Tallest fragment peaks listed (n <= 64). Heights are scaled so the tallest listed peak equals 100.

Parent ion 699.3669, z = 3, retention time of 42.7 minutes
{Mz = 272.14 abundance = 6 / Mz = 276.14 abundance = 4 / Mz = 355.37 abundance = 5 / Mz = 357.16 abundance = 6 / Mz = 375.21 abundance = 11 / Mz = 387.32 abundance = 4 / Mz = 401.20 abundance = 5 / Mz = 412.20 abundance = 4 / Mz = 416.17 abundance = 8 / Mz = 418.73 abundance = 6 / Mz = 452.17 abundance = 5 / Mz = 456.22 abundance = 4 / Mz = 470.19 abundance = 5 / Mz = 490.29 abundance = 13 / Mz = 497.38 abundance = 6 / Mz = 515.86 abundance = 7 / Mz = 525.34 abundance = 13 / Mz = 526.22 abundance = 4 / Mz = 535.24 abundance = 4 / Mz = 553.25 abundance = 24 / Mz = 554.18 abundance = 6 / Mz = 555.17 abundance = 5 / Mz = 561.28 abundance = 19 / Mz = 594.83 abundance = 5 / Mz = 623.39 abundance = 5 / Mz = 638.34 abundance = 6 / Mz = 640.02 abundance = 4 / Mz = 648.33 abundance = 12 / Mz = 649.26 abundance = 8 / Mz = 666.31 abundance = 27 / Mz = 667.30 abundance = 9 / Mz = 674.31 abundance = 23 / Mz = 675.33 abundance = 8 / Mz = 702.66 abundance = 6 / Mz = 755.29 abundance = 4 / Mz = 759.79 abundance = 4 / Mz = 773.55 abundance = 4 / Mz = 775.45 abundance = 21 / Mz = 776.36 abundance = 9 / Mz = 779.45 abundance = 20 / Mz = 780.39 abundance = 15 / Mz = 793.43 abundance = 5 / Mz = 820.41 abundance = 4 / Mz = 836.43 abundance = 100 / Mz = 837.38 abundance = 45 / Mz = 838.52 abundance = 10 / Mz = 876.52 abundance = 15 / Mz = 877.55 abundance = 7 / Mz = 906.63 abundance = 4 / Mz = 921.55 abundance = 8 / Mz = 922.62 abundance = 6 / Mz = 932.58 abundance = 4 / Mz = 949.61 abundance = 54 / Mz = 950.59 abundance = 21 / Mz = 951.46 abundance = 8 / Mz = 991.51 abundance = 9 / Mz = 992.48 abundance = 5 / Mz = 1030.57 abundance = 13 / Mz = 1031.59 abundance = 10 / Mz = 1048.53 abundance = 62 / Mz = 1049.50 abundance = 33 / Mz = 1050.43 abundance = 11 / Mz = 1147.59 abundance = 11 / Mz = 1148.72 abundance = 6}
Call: [Carbamyl]-GVDHTILGIVGDTTLADVEK
Probability: 85%
Calculated mass: 2095.0797 Da | Precursor mass error: -0.4 ppm | Intensity explained: 66% | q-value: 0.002 | Observed mass: 2095.079 Da | Residues whose order the peaks leave open: G1-H4, E19-K20
Fragment matches:
- 276.14: y2+
- 357.16: y3-H2O+
- 375.21: y3+
- 418.73: b8++
- 452.17: b4+
- 490.29: y4+
- 535.24: b5-H2O+
- 553.25: b5+
- 554.18: b5+ 13C
- 561.28: y5+
- 638.34: a6+
- 648.33: b6-H2O+
- 666.31: b6+
- 667.30: b6+ 13C
- 674.31: y6+
- 675.33: y6+ 13C
- 775.45: y7+
- 776.36: y7+ 13C
- 779.45: b7+
- 836.43: b8+
- 837.38: b8+ 13C
- 876.52: y8+
- 877.55: y8+ 13C
- 921.55: a9+
- 991.51: y9+
- 992.48: y9+ 13C
- 1048.53: y10+
- 1049.50: y10+ 13C
- 1147.59: y11+
- 1148.72: y11+ 13C

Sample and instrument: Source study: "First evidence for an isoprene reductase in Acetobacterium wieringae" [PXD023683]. The sample: organism: enrichment culture (Acetobacterium wieringae and Comamonas sp.); material: cells; medium: H2/bicarbonate minimal medium; treatment: no isoprene; time: 10 days. Protease used: trypsin. Instrument: Orbitrap Fusion Lumos; fragmentation: HCD. Fragments were measured at unit resolution, so match them within 0.5 m/z.